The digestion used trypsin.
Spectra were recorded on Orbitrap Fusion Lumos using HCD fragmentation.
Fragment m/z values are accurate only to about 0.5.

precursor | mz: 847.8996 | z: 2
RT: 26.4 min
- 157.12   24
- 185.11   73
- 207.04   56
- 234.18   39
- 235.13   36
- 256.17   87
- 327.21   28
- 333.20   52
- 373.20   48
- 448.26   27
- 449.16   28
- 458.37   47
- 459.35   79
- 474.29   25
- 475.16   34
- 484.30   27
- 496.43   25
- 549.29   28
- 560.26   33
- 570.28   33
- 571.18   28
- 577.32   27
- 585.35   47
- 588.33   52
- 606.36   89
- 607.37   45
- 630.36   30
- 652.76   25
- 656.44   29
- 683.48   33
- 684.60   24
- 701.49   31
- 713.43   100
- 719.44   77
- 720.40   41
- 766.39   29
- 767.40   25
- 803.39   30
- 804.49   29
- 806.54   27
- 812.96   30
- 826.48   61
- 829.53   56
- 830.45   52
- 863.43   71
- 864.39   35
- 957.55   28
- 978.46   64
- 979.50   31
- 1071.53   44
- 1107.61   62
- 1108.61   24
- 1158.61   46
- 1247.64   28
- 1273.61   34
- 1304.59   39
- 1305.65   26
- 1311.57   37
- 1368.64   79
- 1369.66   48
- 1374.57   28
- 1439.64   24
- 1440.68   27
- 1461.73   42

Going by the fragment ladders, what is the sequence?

The neutral mass is 1693.785 Da for the 2+ precursor at m/z 847.8996.

y ions in order from the C-terminus, measured from water plus a proton (19.018):
y2 234.18: +215.16 = possibly K/Q + S, or N + T (order not shown)
y3 333.20: +99.02 = V
y4 448.26: +115.06 = D
y5 549.29: +101.03 = T
y6 606.36: +57.07 = G
y7 719.44: +113.08 = L/I
y8 806.54: +87.10 = S
y9 863.43: +56.89 = G
y10 978.46: +115.03 = D
y11 1107.61: +129.15 = E
y13 1311.57: +203.96 = possibly C + T, or F + G, or G + M(+15.99) (order not shown)
y14 1368.64: +57.07 = G
y15 1439.64: +71.00 = A
The last y ion falls 255.15 short of MH+, which corresponds to possibly R + V (order not shown)

In the b series, reading runs from the N-terminus and begins at a proton (1.007):
b2 185.11: +184.10 = possibly A + L/I, or P + S (order not shown)
b3 256.17: +71.06 = A
b4 327.21: +71.04 = A
b ion 588.33: +261.12 = possibly F + N, or M(+15.99) + N (order not shown)
b ion 1247.64: +659.31 = a gap, not read here
b ion 1461.73: +214.09 = possibly D + V, or L/I + T (order not shown)
What is left from the last b ion to MH+ less water: 215.05 = possibly K/Q + S, or N + T (order not shown)

Result: [184.10 Da]AAG[203.96 Da]EDGSLGTDV[215.16 Da], incomplete where a mass is shown. Any L could be I.

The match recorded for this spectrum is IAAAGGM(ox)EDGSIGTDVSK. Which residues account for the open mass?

IA accounts for the 184.10 gap (calc. 184.121).
GM(ox) accounts for the 203.96 gap (calc. 204.057).
SK accounts for the 215.16 gap (calc. 215.127).
Calculated mass 1693.783 Da; observed 1693.785 Da.

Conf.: very strong, 99%
Labelled peaks: y(2)+ at 234.18 | y(3)+ at 333.20 | y(4)+ at 448.26 | y(5)+ at 549.29 | y(6)+ at 606.36 | y(7)+ at 719.44 | y(8)+ at 806.54 | y(9)+ at 863.43 | y(10)+ at 978.46 | y(11)+ at 1107.61 | y(13)+ at 1311.57 | y(13)++ at 656.44 | y(14)+ at 1368.64 | y(15)+ at 1439.64 | b(2)+ at 185.11 | b(3)+ at 256.17 | b(4)+ at 327.21 | b(7)+ at 588.33 | b(14)+ at 1247.64 | b(16)+ at 1461.73 | b(7)-H2O+ at 570.28 | b(12)-H2O+ at 1071.53 | a(2)+ at 157.12 | y(6)+ 13C at 607.37 | y(7)+ 13C at 720.40 | y(9)+ 13C at 864.39 | y(10)+ 13C at 979.50 | y(11)+ 13C at 1108.61 | y(14)+ 13C at 1369.66 | y(15)+ 13C at 1440.68